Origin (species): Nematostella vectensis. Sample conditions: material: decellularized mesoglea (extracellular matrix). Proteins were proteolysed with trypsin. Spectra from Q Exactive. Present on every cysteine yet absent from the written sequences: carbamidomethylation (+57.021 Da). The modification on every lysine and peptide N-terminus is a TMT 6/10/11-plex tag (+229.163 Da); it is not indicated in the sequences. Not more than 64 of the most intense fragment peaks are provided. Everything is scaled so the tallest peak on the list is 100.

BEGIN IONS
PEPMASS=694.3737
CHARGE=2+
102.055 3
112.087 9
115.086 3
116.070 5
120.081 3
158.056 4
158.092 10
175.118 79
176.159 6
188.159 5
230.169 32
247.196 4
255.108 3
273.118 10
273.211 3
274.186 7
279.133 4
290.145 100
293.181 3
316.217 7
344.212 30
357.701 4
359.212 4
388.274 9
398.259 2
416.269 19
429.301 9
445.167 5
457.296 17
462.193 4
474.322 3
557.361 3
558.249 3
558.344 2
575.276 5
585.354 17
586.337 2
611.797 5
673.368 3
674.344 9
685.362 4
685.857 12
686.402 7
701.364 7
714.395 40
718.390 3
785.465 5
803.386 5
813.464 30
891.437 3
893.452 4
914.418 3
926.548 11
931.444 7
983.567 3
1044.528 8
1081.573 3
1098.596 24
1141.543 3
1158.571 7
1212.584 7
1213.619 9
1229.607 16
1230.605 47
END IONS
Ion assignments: [(175.118, "y1"), (290.145, "y2"), (462.193, "y4"), (575.276, "y5"), (674.344, "y6"), (803.386, "y7"), (931.444, "y8"), (1044.528, "y9"), (344.212, "b1"), (457.296, "b2"), (585.354, "b3"), (714.395, "b4"), (813.464, "b5"), (926.548, "b6"), (983.567, "b7"), (1098.596, "b8"), (1213.619, "b9"), (158.092, "y1-NH3"), (273.118, "y2-NH3"), (445.167, "y4-NH3"), (558.249, "y5-NH3"), (279.133, "y5-H2O 2+"), (914.418, "y8-NH3"), (1081.573, "b8-NH3"), (316.217, "a1"), (429.301, "a2"), (557.361, "a3"), (686.402, "a4"), (785.465, "a5"), (685.362, "precursor-H2O 2+"), (685.857, "precursor-NH3 2+"), (102.055, "immonium E"), (112.087, "immonium R-NH3"), (230.169, "whole tag")]
Potential peptides:
#1 NLQEVIGDDR (0.99)
PTMs: only the fixed ones; Formula: C55[13C]4H99N16[15N]O21; Calculated monoisotopic mass: 1386.7306 Da; Explained intensity: 73%; Backbone bonds with an ion: 9 of 9; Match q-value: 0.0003; Protein match: Tyrosine--tRNA ligase (NEMVEDRAFT_v1g217910, A7SV20); Protein positions: 22-31; Species: Nematostella vectensis; Measured neutral mass: 1386.733 Da